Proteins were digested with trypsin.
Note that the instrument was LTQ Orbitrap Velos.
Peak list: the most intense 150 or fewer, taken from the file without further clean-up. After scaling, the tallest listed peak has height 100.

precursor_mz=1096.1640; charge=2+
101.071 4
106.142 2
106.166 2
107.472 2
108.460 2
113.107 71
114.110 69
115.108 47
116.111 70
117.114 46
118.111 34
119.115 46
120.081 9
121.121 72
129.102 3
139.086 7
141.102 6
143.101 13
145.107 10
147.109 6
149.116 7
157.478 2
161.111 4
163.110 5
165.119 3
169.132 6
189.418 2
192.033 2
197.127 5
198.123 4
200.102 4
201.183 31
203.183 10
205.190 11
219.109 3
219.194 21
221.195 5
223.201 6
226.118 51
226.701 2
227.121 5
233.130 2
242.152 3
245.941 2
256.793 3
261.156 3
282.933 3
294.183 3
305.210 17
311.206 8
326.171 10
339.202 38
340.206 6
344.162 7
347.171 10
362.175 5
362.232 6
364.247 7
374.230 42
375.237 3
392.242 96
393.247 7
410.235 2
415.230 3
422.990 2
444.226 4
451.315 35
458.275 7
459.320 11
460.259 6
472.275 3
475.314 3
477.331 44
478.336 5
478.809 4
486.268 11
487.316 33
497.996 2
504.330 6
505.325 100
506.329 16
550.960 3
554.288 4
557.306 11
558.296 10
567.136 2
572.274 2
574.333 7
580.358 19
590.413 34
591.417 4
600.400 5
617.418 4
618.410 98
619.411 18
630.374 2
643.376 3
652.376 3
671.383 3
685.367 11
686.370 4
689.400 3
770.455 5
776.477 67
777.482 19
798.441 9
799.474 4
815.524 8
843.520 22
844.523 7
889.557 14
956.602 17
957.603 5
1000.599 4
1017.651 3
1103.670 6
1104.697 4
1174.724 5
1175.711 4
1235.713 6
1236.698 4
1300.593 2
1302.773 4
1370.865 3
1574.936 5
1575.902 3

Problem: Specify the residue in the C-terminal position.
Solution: Lysine, written K.

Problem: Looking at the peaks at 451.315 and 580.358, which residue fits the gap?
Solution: The step is 129.043; glutamate (E) has residue mass 129.043 and matches it.

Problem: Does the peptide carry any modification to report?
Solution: Yes, list an iTRAQ 8-plex tag on the N-terminus and an iTRAQ 8-plex tag on K14.

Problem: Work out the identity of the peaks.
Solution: y1 +K[+304.2054] at 451.32, y2 +E at 580.36, y4 +PV at 776.48, y5 +L at 889.56, y8 +FAQ at 1235.71, b1 +[+304.2054]-S at 392.24, b2 +L at 505.33, b3 +L at 618.41, b5 +PQ at 843.52, b6 +I at 956.60, b7 +F at 1103.67, b9 +AQ at 1302.77, y6-NH3 at 1000.60, b2-H2O at 487.32, b3-H2O at 600.40, a1 at 364.25, a2 at 477.33, a3 at 590.41, a5 at 815.52, int PV-CO at 169.13, int PV at 197.13, int PQ-CO at 198.12, int AQ at 200.10, int PQ at 226.12, int IF at 261.16, int PVE at 326.17, int LPQ at 339.20, int FAQ at 347.17, int AQLP at 410.24, int PQIF at 486.27, int PQIFA at 557.31, int PQIFAQ at 685.37, immonium Q at 101.07, cleaved tag at 305.21, reporter at 113.11, reporter at 114.11, reporter at 115.11, reporter at 116.11, reporter at 117.11, reporter at 118.11, reporter at 119.12, reporter at 121.12, int PQ iso1 at 227.12, int LPQ iso1 at 340.21, b1 iso1 at 393.25, a2 iso1 at 478.34, b2 iso1 at 506.33, a3 iso1 at 591.42, b3 iso1 at 619.41, int PQIFAQ iso1 at 686.37, y4 iso1 at 777.48, b5 iso1 at 844.52, b6 iso1 at 957.60

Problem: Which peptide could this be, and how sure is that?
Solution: [+304.2054]-SLLPQIFAQLPVEK[+304.2054] (0.99)

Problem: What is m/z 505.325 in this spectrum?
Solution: The signal at m/z 505.325 is annotated b2: the first 2 residues (SL), charge 1+.

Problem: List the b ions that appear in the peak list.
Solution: b1, b2, b3, b5, b6, b7 and b9.